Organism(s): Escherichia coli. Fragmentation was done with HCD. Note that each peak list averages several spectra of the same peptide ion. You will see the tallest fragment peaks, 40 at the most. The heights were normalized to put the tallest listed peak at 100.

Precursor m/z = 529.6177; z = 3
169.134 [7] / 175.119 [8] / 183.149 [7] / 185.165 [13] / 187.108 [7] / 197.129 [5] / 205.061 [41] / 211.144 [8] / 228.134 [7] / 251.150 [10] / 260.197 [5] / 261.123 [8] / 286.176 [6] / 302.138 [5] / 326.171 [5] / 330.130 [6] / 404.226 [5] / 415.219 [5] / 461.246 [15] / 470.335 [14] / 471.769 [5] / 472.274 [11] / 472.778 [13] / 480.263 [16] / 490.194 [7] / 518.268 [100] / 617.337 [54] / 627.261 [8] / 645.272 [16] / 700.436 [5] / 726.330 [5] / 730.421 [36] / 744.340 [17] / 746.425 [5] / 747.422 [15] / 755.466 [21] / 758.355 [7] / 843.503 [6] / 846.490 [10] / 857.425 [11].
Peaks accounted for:
y1+: 175.119
y3+: 404.226
y4+: 461.246
y5+: 518.268
y6+: 617.337
y7+: 730.421
y8+: 843.503
b2+: 187.108
b3+: 302.138
b4+: 415.219
b6+: 645.272
b7+: 744.340
b8+: 857.425
b6-H2O+: 627.261
b7-H2O+: 726.330
internal DDV: 330.130
Plausible peptides: {"VSDIDDVILVGGQTR": "99%"}
Modified residues: none | Elemental formula: C67H115N19O25 | Monoisotopic mass: 1585.8312 Da